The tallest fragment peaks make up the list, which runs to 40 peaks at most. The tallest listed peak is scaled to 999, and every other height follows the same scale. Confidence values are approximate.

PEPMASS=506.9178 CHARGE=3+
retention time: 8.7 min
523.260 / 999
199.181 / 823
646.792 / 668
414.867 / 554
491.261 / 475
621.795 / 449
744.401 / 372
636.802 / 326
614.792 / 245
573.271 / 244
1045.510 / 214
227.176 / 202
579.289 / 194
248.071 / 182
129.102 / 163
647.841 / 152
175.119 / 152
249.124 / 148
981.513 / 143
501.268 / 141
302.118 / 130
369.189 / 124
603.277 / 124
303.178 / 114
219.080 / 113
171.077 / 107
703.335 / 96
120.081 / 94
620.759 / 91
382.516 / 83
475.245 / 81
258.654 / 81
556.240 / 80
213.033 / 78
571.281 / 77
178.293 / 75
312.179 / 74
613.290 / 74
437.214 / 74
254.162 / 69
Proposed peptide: LISC(+57.02)PGM(+15.99)PSKEQR (95%)
Mods: carbamidomethylation on C4 and oxidation on M7
Molecular formula: C62H107N19O21S2
Error: -1.0 ppm
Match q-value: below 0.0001
From protein: ATP-dependent RNA helicase DDX4 (Ddx4, Q61496)
Taxon: Mus musculus
Measured neutral mass: 1517.732 Da
Assigned peaks:
* 523.26 = y9++
* 199.18 = a2
* 646.79 = y11++
* 491.26 = y9-CH4SO++
* 744.40 = y6
* 614.79 = y11-CH4SO++
* 1045.51 = y9
* 227.18 = b2
* 248.07 = int. SC(+57.02)
* 175.12 = y1
* 981.51 = y9-CH4SO
* 302.12 = int. PGM(+15.99)
* 603.28 = y10++
* 303.18 = y2
* 703.34 = y12++
* 437.21 = y7-H2O++

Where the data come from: The sample was sourced from Mus musculus. Recorded for this sample: material: chromatoid body from testis; genotype: control (Smg6 floxed, Ngn3-Cre negative); extract: DDX4 immunoprecipitation (chromatoid body isolation). The peptides come from proteins digested with trypsin. Setup: LTQ Orbitrap Elite, HCD.